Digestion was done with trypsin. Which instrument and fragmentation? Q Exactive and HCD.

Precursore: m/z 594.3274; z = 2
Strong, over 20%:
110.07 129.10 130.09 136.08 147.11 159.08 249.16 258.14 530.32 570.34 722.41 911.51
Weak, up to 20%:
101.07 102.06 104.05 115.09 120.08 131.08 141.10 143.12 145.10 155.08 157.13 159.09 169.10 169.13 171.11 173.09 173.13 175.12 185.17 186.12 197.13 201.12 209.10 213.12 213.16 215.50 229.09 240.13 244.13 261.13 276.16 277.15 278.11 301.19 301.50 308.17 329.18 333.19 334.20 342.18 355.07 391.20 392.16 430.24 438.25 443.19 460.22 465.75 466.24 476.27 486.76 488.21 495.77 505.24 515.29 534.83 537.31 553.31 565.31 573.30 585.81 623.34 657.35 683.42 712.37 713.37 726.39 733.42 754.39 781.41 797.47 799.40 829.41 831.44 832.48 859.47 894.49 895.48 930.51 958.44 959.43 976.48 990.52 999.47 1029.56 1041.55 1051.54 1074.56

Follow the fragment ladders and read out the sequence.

Taking the precursor at m/z 594.3274 with its charge of 2+, we get a neutral mass of 1186.640 Da.

y series, C-terminal residue first, counted from water plus a proton (19.018):
y1 147.11: +128.09 = K
y2 276.16: +129.05 = E
y4 476.27: +200.11 = perhaps L/I + S, or T + V (order unknown)
y5 623.34: +147.07 = F
y6 722.41: +99.07 = V
y7 859.47: +137.06 = H
y8 930.51: +71.04 = A
y9 1029.56: +99.05 = V
Difference between MH+ and the last y ion: 158.09 = perhaps A + S, or G + T (order unknown)

Beginning at a proton (1.007), read the b ions from the N-terminus:
b2 159.08: +158.07 = perhaps A + S, or G + T (order unknown)
b3 258.14: +99.06 = V
b4 329.18: +71.04 = A
b5 466.24: +137.06 = H
b6 565.31: +99.07 = V
b7 712.37: +147.06 = F
b8 799.40: +87.03 = S
b10 1041.55: +242.15 = perhaps K + N (order unknown)
Final b -> MH+ less water: 128.09 = K

The complement of y 276.16 lies 113.09 from b 799.40: L/I

So far the sequence reads (158.07 Da)VAHVFSLEK, with masses in place of the unread parts. Mass does not tell L from I, so L stands for either.

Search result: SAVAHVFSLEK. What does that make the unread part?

The gap of 158.07 is SA, calculated 158.069.
Whole peptide: calculated 1186.635 Da, measured 1186.640.

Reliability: 99%
Fragment annotation: {"102.06": "E immonium", "110.07": "H immonium", "120.08": "F immonium", "129.10": "y1-H2O", "130.09": "y1-NH3", "131.08": "a2", "147.11": "y1", "159.08": "b2", "240.13": "b3-H2O", "258.14": "b3", "276.16": "y2", "301.19": "a4", "308.17": "internal-VAH", "329.18": "b4", "391.20": "b8-H2O++", "430.24": "y7++", "438.25": "a5", "465.75": "y8++", "466.24": "b5", "476.27": "y4", "515.29": "y9++", "537.31": "a6", "565.31": "b6", "585.81": "precursor-NH3++", "623.34": "y5", "712.37": "b7", "722.41": "y6", "781.41": "b8-H2O", "799.40": "b8", "859.47": "y7", "894.49": "b9-H2O", "930.51": "y8", "1029.56": "y9", "1041.55": "b10"}